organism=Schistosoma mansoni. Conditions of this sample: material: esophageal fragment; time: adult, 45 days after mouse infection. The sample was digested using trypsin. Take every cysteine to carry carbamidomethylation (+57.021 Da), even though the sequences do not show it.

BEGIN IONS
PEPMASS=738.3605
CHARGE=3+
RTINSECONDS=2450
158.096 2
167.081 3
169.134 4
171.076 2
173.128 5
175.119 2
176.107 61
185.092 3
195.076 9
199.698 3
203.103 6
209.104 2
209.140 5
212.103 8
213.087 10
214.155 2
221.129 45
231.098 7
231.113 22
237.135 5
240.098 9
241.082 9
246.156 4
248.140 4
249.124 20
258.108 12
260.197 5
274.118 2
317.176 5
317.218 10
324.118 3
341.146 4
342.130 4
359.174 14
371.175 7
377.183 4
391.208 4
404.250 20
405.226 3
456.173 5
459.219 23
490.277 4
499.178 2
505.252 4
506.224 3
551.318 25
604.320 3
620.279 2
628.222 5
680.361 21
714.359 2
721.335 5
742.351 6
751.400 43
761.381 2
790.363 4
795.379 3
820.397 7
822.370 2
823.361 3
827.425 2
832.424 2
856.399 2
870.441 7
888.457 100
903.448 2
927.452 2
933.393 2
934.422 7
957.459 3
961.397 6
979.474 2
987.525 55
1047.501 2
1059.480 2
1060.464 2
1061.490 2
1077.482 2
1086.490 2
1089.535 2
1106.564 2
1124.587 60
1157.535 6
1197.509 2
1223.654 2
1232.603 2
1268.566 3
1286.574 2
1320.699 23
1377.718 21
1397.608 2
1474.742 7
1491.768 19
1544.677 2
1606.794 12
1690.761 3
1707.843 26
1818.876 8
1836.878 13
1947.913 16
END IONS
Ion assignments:
ET-28 internal: 203.103
HA internal: 209.104
VH-28 internal: 209.140
ET-18 internal: 213.087
a2: 221.129
ET internal: 231.098
b2-18: 231.113
VH internal: 237.135
QE-18 internal: 240.098
b2: 249.124
QE internal: 258.108
y2: 260.197
y3: 317.218
b3-18: 359.174
b3: 377.183
GPVH internal: 391.208
y4: 404.250
b4: 506.224
y5: 551.318
y6: 680.361
y7: 751.400
b15-17(2+): 823.361
y8-18: 870.441
y8: 888.457
y9: 987.525
y10-18: 1106.564
y10: 1124.587
y11: 1223.654
y12: 1320.699
y13: 1377.718
y14-17: 1474.742
y14: 1491.768
y15: 1606.794
y16: 1707.843
y17-18: 1818.876
y17: 1836.878
y18-17: 1947.913
Putative peptide: FTQETDNGPVHVHAEFSGLK
Certainty: secure
Modifications: none | Chemical formula: C98H145N27O32 | Calculated mass: 2212.0549 Da | Measured neutral mass: 2212.060 Da | Residues whose order the peaks leave open: F1-T2, L19-K20